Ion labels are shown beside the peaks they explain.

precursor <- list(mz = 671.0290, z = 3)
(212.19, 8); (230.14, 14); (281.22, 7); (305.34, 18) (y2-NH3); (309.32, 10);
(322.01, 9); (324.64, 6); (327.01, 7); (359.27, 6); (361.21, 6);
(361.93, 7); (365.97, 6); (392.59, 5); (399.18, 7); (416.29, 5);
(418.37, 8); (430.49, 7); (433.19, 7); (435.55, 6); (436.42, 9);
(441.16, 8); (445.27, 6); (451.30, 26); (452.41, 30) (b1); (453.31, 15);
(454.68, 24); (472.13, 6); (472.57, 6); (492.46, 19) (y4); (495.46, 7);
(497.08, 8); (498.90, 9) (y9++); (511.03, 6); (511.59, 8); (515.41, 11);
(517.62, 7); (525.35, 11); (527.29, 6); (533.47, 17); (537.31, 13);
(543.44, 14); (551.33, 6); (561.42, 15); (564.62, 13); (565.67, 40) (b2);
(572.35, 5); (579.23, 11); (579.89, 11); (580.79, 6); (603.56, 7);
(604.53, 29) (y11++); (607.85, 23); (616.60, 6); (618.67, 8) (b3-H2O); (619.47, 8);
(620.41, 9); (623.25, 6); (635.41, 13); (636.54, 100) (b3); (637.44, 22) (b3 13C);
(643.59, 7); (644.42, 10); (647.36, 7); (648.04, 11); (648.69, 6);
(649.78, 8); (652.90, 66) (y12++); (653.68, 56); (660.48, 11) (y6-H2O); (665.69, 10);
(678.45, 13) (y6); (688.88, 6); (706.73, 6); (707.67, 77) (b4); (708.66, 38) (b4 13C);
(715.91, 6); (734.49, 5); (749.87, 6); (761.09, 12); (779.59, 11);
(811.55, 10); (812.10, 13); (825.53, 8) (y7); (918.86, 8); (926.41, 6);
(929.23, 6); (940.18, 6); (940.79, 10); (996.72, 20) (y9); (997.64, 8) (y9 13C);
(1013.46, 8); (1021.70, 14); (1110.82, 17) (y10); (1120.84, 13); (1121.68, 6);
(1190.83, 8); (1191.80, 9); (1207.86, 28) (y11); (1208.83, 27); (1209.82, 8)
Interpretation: (+304.21)-FLAAPPNGNFADAVFR - very strong, 99%
Molecular formula: C88[13C]7H140N22[15N]2O24
Monoisotopic mass: 2010.0648 Da
Bonds covered: 10 of 15
Protein match: DnaJ heat shock protein family (Hsp40) member C13 (Dnajc13, D4AFX7)
Protein positions: 361-376
Protein's organism: Mus musculus
Measured neutral mass: 2010.065 Da
Order not shown by the fragments: G8-N9, A11-D12, A13-R16

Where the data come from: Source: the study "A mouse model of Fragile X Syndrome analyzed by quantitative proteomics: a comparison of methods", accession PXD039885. The origin of the sample is Mus musculus. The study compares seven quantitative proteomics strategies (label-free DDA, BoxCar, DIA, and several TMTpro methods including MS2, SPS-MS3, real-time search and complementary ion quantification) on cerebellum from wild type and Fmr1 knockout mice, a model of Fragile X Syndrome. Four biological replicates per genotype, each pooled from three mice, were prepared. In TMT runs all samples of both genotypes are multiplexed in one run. Digest: trypsin. Instrument: Orbitrap Eclipse; fragmentation: HCD. Fragment tolerance: 0.5 m/z.